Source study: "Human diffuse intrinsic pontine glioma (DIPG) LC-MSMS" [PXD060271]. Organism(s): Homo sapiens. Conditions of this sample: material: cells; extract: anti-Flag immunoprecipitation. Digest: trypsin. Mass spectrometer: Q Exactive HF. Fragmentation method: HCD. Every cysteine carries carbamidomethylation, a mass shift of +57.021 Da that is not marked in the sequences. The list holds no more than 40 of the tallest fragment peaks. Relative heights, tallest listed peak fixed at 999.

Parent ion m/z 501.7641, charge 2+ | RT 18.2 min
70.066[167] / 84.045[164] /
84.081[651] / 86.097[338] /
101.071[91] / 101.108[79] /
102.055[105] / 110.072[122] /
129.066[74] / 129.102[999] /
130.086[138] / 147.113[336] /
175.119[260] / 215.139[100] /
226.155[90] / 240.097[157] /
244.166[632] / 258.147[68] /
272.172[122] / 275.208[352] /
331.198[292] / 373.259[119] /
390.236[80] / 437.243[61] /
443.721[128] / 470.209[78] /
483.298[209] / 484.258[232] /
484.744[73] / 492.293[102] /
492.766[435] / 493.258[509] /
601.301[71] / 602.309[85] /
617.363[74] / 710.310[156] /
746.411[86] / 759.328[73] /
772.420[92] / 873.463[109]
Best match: QQENIDKK
ID confidence: firm
Also possible: none
Precursor mass error: -0.5 ppm; Explained intensity: 47%; From protein: Protein diaphanous homolog 2 (DIAPH2, O60879); Species: Homo sapiens; Order taken from the database: N4-I5
Explained peaks: 129.102 y1-H2O, 84.081 immonium K-NH3, 275.208 y2, 86.097 immonium L/I, 147.113 y1, 84.045 immonium E-H2O, 240.097 b2-NH3, 710.310 b6-H2O, 130.086 y1-NH3, 102.055 immonium E, 101.071 a1, 746.411 y6, 390.236 y3, 101.108 immonium K, 617.363 y5